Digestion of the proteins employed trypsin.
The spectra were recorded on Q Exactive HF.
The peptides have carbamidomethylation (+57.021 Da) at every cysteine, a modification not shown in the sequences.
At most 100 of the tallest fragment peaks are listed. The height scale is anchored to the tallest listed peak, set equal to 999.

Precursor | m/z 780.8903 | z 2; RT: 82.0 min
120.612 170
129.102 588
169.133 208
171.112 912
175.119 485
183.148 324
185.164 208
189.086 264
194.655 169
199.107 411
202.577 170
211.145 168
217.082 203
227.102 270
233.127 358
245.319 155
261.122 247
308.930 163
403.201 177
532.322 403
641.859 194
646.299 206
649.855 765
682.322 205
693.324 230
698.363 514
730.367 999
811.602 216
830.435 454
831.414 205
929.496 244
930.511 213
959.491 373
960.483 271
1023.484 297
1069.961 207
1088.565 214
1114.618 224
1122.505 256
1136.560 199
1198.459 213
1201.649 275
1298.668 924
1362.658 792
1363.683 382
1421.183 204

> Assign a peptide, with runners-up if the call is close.
TPPELSEQM(ox)PFIR
Probability correct: 99%

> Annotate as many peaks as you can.
175.119 -> y1 +R, 532.322 -> y4 +PFI, 1023.484 -> y8, 1136.560 -> y9 +L, 1362.658 -> y11 +PE, 730.367 -> y12++ +P, 199.107 -> b2 +TP, 959.491 -> y8-CH4SO, 1298.668 -> y11-CH4SO, 698.363 -> y12-CH4SO++, 171.112 -> a2

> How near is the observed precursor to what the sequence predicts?
+0.4 ppm, based on a calculated m/z of 780.8900.